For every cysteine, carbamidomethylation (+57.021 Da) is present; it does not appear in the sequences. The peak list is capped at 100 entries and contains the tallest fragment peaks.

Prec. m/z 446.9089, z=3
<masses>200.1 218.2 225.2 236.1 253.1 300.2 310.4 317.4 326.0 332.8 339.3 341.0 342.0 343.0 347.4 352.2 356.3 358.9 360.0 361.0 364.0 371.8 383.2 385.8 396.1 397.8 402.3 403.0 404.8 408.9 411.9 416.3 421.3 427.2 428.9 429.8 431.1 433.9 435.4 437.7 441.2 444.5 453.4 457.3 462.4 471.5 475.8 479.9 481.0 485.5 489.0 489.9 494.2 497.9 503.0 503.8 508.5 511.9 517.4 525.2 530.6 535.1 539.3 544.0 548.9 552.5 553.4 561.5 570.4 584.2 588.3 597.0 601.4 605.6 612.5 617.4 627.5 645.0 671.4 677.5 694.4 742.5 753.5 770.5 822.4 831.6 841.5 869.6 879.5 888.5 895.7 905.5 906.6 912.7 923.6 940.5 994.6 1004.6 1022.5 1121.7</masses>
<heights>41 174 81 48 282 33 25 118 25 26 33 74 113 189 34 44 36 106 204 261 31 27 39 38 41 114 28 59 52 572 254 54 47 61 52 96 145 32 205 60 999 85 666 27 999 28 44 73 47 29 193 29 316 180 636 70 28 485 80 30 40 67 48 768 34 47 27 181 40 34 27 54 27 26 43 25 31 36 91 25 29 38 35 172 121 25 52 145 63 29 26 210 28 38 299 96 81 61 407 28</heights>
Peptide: DHVREGQTVVAK
How sure: very high, 99%
PTMs: none; Theoretical neutral mass: 1337.7052 Da; Mass error: -0.2 ppm; Share of listed intensity explained: 64%; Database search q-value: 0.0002; Stretches of unproven order: E5-G6, A11-K12
Fragment ions: y2 (218.2), a2 (225.2), b2 (253.1), y3 (317.4), y7-H2O++ (343.0), b3 (352.2), y11+++ (408.9), b7++ (411.9), precursor-H2O+++ (441.2), b8-H2O++ (453.4), b8++ (462.4), y9++ (494.2), b9-H2O++ (503.0), b9++ (511.9), y5 (517.4), y10++ (544.0), b10++ (561.5), y11++ (612.5), b6 (694.4), b7 (822.4), y8 (831.6), b8-H2O (905.5), b8-H2O isotope (906.6), b8 (923.6), b9-H2O (1004.6), b9 (1022.5), b10 (1121.7)

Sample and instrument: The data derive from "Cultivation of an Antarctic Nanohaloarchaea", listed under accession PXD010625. Sample details: run type: fraction series; organism: Candidatus Nanohaloarchaeum antarcticus with Halorubrum lacusprofundi (enrichment co-culture); material: cells (whole cell protein extract); extract: SDS-PAGE gel slice, in-gel trypsin digest; fraction: gel slice below 52 kDa. Protein cleavage by trypsin. MS used: Orbitrap Fusion Lumos. Low-resolution MS/MS; allow 0.5 m/z on fragment masses.